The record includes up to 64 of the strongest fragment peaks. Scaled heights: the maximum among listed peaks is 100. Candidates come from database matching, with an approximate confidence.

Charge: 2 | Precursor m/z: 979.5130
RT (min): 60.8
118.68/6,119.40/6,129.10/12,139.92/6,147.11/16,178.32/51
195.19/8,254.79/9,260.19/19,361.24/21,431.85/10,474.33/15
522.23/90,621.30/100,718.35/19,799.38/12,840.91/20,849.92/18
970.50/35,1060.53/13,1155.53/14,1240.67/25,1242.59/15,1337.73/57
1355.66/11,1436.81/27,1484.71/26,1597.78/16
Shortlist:
1. RSYDVPPPGGESLELTLK	0.99
Chemical formula: C87H140N22O29
Mass error: -2.1 ppm
Intensity explained: 84%
Residues whose order the peaks leave open: R1-D4, P7-E11
Assignments:
b5	621.30
b4	522.23
y13	1337.73
parent-H2O++	970.50
y14	1436.81
b14	1484.71
y12	1240.67
y3	361.24
b16-H2O++	840.91
b6	718.35
y2	260.19
b16++	849.92
y1	147.11
b15	1597.78
b12	1242.59
y4	474.33
b11	1155.53
b15++	799.38
y1-H2O	129.10
b13	1355.66

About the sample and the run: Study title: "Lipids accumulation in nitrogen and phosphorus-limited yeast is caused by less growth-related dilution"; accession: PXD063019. The study's record names Yarrowia lipolytica and Rhodotorula toruloides. Conditions of this sample: strain: IFO0880; material: cells; method: label-free data-dependent acquisition, Orbitrap Fusion Lumos. The protease used was trypsin. Fragmentation was carried out by HCD.